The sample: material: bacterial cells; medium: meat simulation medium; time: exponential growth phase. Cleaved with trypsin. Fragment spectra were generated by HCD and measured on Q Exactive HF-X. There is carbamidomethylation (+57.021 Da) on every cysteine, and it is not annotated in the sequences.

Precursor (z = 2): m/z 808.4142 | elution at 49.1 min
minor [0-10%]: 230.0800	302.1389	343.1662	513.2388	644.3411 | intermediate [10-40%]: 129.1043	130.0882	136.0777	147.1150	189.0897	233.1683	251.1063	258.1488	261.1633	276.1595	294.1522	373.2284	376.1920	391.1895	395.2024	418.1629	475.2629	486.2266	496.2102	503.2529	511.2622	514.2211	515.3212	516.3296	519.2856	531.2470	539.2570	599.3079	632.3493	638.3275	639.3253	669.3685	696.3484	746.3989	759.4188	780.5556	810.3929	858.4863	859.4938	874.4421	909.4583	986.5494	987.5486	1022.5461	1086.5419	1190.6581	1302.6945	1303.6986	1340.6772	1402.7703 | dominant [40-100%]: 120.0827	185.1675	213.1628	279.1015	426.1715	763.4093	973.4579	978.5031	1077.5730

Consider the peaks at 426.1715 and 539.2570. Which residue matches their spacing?
Subtraction gives 113.0855, which matches the residue mass of leucine or isoleucine (L/I) (113.0841).

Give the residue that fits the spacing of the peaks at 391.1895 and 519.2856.
The difference is 128.0961, which corresponds to lysine (K), residue mass 128.0950.

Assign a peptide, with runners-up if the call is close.
YDFLVSQPFKDEK
Confidence: 99%

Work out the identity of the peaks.
ion	m/z
b3	426.17
y8	978.50
y6	763.41
F immonium	120.08
int(LV)	213.16
y9	1077.57
b2	279.10
int(LV-CO)	185.17
b4	539.26
y2	276.16
Y immonium	136.08
y11++	669.37
y1	147.12
y2-H2O	258.15
a4	511.26
int(FL)	261.16
y10	1190.66
y1-H2O	129.10
y3	391.19
int(DFL)	376.19
int(PFK)	373.23
y7-NH3	874.44
y4	519.29
b11	1340.68
y1-NH3	130.09
int(FL-CO)	233.17
b5	638.33
a2	251.11
int(DFLV)	475.26

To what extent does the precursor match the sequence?
theoretical_mz=808.4038; error=+12.9 ppm.

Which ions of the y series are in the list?
y1, y2, y3, y4, y6, y8, y9, y10 and y11.

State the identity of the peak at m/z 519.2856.
The ion y4 gives the peak at m/z 519.2856; it corresponds to the last 4 residues (KDEK), charge 1+.

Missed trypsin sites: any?
The chain stayed uncut after K10, which makes 1.